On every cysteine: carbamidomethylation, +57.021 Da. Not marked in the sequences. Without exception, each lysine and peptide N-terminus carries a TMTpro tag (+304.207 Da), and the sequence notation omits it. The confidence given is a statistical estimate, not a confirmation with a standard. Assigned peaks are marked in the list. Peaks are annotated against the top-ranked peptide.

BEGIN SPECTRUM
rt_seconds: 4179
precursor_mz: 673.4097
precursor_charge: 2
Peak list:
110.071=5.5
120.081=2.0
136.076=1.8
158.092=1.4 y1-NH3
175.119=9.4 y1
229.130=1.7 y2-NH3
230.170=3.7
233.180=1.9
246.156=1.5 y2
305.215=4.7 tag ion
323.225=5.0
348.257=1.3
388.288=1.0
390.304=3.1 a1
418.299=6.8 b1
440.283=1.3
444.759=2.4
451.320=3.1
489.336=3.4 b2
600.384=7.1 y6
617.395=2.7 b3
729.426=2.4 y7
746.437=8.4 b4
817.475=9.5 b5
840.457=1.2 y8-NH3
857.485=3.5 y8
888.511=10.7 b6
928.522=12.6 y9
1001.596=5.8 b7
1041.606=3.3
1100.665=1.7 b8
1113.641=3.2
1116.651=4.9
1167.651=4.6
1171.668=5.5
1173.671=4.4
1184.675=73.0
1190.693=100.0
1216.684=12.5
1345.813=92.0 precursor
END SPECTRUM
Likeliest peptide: LAQEAALVAR
Confidence: 0.99
Other candidates: none found
Mods: only the fixed ones; Molecular formula: C53[13C]7H105N15[15N]2O17; Explained intensity: 44%; Bond coverage: 9 of 9; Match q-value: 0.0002; Protein match: Glutamate receptor ionotropic, kainate 4 (Grik4, Q01812); Species: Rattus norvegicus; Order not fixed by the main ion series: none

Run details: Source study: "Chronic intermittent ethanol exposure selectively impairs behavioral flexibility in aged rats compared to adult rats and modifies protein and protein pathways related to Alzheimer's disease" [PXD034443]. Taxon: Rattus norvegicus. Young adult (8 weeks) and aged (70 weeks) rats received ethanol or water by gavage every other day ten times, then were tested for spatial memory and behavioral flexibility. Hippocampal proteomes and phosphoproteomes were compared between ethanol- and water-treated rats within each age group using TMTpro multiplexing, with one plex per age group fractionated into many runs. Sample conditions: material: hippocampus; time: young adult (8 weeks old at start); tmt mix: ethanol gavage and water gavage rats; fraction: 1. Peptides were generated by digestion with trypsin. The measurements were made on Q Exactive HF.